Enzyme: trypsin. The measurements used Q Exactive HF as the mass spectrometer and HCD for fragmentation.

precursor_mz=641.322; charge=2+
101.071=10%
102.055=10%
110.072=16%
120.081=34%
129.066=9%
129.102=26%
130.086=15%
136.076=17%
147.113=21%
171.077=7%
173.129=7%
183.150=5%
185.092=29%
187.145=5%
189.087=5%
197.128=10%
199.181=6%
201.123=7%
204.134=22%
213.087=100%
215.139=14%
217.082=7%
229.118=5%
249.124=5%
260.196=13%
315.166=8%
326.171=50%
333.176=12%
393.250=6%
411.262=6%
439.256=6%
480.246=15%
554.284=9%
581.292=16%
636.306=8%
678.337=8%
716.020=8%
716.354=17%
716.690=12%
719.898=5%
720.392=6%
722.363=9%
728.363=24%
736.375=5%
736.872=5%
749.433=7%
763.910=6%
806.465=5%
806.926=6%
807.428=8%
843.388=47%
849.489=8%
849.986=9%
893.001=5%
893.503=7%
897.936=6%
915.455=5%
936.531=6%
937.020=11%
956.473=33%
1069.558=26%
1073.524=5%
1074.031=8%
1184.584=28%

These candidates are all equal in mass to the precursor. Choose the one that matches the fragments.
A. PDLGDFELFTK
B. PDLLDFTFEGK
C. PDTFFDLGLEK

Option B, PDLLDFTFEGK.

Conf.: 0.99
Peak annotations: 213.087 = b2; 326.171 = b3; 843.388 = y7; 120.081 = imm F; 956.473 = y8; 185.092 = a2; 1184.584 = y10; 1069.558 = y9; 129.102 = y1-H2O; 728.363 = y6; 204.134 = y2; 147.113 = y1; 581.292 = y5; 480.246 = y4; 130.086 = y1-NH3; 333.176 = y3; 102.055 = imm E; 554.284 = b5; 315.166 = y3-H2O; 201.123 = internal DL-CO; 411.262 = a4; 439.256 = b4; 249.124 = internal FT; 229.118 = internal DL